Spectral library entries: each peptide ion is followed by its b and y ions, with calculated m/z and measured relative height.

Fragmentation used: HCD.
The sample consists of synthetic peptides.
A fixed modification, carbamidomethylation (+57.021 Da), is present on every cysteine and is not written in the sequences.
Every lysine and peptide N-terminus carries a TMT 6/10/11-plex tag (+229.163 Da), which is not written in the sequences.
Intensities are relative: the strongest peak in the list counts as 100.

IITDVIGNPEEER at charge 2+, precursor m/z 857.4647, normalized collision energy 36
175.119  50 y1
304.162  44 y2
343.254  100 b1
433.204  22 y3
456.338  43 b2
557.386  13 b3
562.247  1 y4
659.299  28 y5
672.413  97 b4
771.481  50 b5
773.342  7 y6
830.364  28 y7
884.565  25 b6
941.587  19 b7
943.448  21 y8
1042.516  66 y9
1055.630  25 b8
1157.543  17 y10
1258.591  39 y11
1281.725  3 b10
1371.675  49 y12
1410.768  2 b11

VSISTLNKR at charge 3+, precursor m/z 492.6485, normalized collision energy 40
175.119  100 y1
266.692  14 y2^2
323.714  9 y3^2
329.239  59 b1
380.256  10 y4^2
416.271  98 b2
430.779  11 y5^2
474.295  19 y6^2
529.355  54 b3
530.837  14 y7^2
532.377  4 y2
574.353  100 y8^2
616.387  57 b4
646.420  9 y3
651.413  44 b8^2
717.434  44 b5
759.504  5 y4
830.518  7 b6
860.552  7 y5
944.561  7 b7
947.584  21 y6
1060.668  4 y7
1147.700  15 y8

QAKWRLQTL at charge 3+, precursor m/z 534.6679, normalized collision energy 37
132.102  25 y1
233.150  31 y2
358.229  25 b1
393.766  100 b3^2
429.266  12 b2
486.805  31 b4^2
564.856  12 b5^2
621.398  19 b6^2
622.887  25 y8^2
630.393  12 y5
685.427  6 b7^2
816.473  12 y6

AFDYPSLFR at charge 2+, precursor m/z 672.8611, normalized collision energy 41
175.119  44 y1
301.207  25 b1
322.187  7 y2
435.271  4 y3
448.276  12 b2
522.303  3 y4
563.303  100 b3
619.356  16 y5
726.366  43 b4
782.420  83 y6
823.419  6 b5
897.446  4 y7
910.451  17 b6
1023.535  3 b7
1044.515  6 y8

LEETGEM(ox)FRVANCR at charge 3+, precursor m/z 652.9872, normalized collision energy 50
175.119  73 y1
335.150  18 y2
343.254  76 b1
388.203  6 y6^2
449.193  18 y3
461.737  7 y7^2
472.297  100 b2
520.230  58 y4
601.339  60 b3
619.298  48 y5
702.387  26 b4
743.332  4 y12^2
759.409  41 b5
888.451  23 b6

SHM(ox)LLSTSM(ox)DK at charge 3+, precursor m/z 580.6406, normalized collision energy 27
301.152  43 b3^2
319.673  8 y3^2
357.694  100 b4^2
363.189  13 y4^2
376.276  17 y1
413.713  9 y5^2
414.236  62 b5^2
454.261  8 b2
457.229  8 y6^2
457.752  23 b6^2
491.303  26 y2
508.276  5 b7^2
513.771  5 y7^2
551.792  4 b8^2
570.313  2 y8^2
601.297  6 b3
625.310  1 b9^2
638.338  21 y3
682.823  4 b10^2
714.381  8 b4
725.370  28 y4
826.418  15 y5
827.465  13 b5
913.450  29 y6
1015.544  2 b7
1026.534  5 y7

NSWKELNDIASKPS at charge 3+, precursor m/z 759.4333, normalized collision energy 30
203.103  12 y2
344.213  7 b1
431.245  7 b2
487.795  7 b4^2
552.316  15 b5^2
560.361  4 y3
608.858  21 b6^2
647.393  15 y4
665.880  16 b7^2
718.430  24 y5
723.393  100 b8^2
779.935  33 b9^2
815.454  22 b10^2
830.488  5 y11^2
831.514  24 y6
858.970  7 b11^2
923.527  5 y12^2
946.541  6 y7
967.043  5 y13^2
1037.599  5 b12^2
1060.584  47 y8
1173.668  3 y9

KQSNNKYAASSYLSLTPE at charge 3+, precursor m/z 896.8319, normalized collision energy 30
148.060  2 y1
245.113  100 y2
346.161  13 y3
587.428  2 b1
694.435  3 b6^2
775.967  3 b7^2
811.485  5 b8^2
847.004  5 b9^2
890.520  5 b10^2
934.036  7 b11^2
1015.567  12 b12^2
1072.109  14 b13^2
1115.625  18 b14^2
1172.167  7 b15^2
1222.691  12 b16^2

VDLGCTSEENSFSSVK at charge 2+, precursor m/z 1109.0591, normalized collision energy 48
329.239  27 b1
376.276  26 y1
444.266  100 b2
475.344  5 y2
557.350  11 b3
562.376  4 y3
614.371  13 b4
649.408  4 y4
774.402  6 b5
796.477  1 y5
875.449  2 b6
962.481  2 b7
1091.524  2 b8

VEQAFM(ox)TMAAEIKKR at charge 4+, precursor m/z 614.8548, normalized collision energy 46
175.119  39 y1
329.239  31 b1
334.911  3 y4^3
401.604  1 y6^3
445.321  2 y3^2
458.281  66 b2
468.964  11 y8^3
501.863  11 y4^2
502.646  5 y9^3
532.377  2 y2
566.384  4 y5^2
586.340  100 b3
601.903  13 y6^2
637.421  28 y7^2
657.377  91 b4
702.942  18 y8^2
753.466  17 y9^2
804.445  22 b5
951.481  1 b6
1202.798  2 y6

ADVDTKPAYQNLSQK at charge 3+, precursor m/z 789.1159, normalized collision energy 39
301.207  26 b1
376.276  54 y1
416.234  92 b2
504.334  34 y2
515.303  17 b3
544.821  56 b6^2
591.366  63 y3
593.348  10 b7^2
628.866  29 b8^2
630.330  100 b4
639.356  4 y9^2
704.450  24 y4
710.398  25 b9^2
731.377  15 b5
774.427  38 b10^2
817.985  11 y10^2
818.493  38 y5
831.449  42 b11^2
868.509  33 y11^2
887.991  9 b12^2
926.022  4 y12^2
931.507  19 b13^2
946.552  19 y6
975.557  10 y13^2
995.536  5 b14^2
1033.070  3 y14^2
1088.635  12 b6
1109.615  16 y7
1180.652  6 y8
1256.725  4 b8
1277.705  47 y9

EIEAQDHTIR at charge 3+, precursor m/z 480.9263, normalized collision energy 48
175.119  37 y1
263.658  3 y4^2
288.203  11 y2
359.213  100 b1
389.251  23 y3
472.297  44 b2
526.310  21 y4
601.339  38 b3
641.337  4 y5
672.377  5 b4
769.395  1 y6
840.432  1 y7
915.462  2 b6

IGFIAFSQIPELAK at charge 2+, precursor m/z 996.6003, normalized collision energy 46
343.254  51 b1
376.276  48 y1
400.276  88 b2
447.313  31 y2
547.344  100 b3
560.397  17 y3
631.371  2 y9^2
660.428  48 b4
689.440  3 y4
731.465  39 b5
786.492  29 y5
878.534  11 b6
899.576  2 y6
965.566  9 b7
1093.624  5 b8